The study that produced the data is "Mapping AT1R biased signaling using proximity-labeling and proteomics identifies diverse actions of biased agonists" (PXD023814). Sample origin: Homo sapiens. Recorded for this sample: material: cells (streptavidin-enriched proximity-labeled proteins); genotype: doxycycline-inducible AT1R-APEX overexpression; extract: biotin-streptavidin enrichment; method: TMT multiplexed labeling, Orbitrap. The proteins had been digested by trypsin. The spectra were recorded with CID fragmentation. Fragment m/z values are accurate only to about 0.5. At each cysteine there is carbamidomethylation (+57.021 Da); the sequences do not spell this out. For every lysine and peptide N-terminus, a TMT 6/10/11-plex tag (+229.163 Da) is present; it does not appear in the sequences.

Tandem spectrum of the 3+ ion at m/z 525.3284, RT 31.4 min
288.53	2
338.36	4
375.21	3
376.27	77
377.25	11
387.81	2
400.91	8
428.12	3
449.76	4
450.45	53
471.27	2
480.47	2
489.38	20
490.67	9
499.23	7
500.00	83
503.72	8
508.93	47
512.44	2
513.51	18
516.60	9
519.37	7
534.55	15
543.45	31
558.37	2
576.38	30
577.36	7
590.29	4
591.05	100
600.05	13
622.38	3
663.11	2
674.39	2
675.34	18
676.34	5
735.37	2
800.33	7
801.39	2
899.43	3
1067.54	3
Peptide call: GVSAAGQVVSLK
Assignment confidence: 99%
Calculated mass: 1572.9605 Da
Share of listed intensity explained: 81%
Backbone bonds with an ion: 6 of 11
Neutral mass: 1572.963 Da
Assignments:
  338.36 y4++
  376.27 y1
  377.25 y1 iso1
  387.81 y5++
  400.91 b7++
  450.45 b8++
  480.47 y7++
  489.38 y2
  490.67 b9-H2O++
  500.00 b9++
  519.37 precursor-H2O+++
  534.55 b10-H2O++
  543.45 b10++
  558.37 y3-H2O
  576.38 y3
  577.36 y3 iso1
  591.05 b11-H2O++
  600.05 b11++
  675.34 y4
  676.34 y4 iso1
  800.33 b7
  801.39 b7 iso1
  899.43 b8
  1067.54 b10-H2O